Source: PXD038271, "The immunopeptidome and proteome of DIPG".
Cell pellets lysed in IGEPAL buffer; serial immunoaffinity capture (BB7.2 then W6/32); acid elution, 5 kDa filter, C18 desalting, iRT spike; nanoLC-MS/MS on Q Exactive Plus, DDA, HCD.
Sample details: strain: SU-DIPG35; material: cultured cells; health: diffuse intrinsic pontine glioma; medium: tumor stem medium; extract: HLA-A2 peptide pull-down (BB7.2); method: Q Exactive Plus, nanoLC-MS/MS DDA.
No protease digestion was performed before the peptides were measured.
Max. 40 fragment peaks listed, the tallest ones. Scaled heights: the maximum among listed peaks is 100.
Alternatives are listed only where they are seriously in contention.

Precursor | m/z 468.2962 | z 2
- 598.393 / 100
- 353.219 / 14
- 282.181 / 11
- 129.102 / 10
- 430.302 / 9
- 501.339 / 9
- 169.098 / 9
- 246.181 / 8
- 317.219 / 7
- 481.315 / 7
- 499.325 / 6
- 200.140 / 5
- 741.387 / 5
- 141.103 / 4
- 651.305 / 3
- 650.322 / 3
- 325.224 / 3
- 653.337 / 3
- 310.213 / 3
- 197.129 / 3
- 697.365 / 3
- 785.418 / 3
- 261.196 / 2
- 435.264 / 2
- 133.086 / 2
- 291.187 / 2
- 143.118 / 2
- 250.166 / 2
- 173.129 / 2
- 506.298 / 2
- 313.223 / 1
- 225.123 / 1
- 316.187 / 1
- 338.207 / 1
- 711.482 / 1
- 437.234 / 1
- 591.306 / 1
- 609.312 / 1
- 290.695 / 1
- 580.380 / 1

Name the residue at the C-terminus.
V, valine.

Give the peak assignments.
246.181 is y2 +KV | 317.219 is y3 +A | 430.302 is y4 +L | 501.339 is y5 +A | 598.393 is y6 +P | 711.482 is y7 +I | 225.123 is b2 +(-17.03)-QL | 338.207 is b3 +I | 435.264 is b4 +P | 506.298 is b5 +A | 291.187 is y6-NH3++ | 197.129 is a2 | 310.213 is a3 | 141.103 is int PA-CO | 169.098 is int PA | 200.140 is int AK | 282.181 is int IPA | 313.223 is int LAK | 353.219 is int PALA | 481.315 is int PALAK

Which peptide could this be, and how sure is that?
(-17.03)-QLIPALAKV (prob. 99%)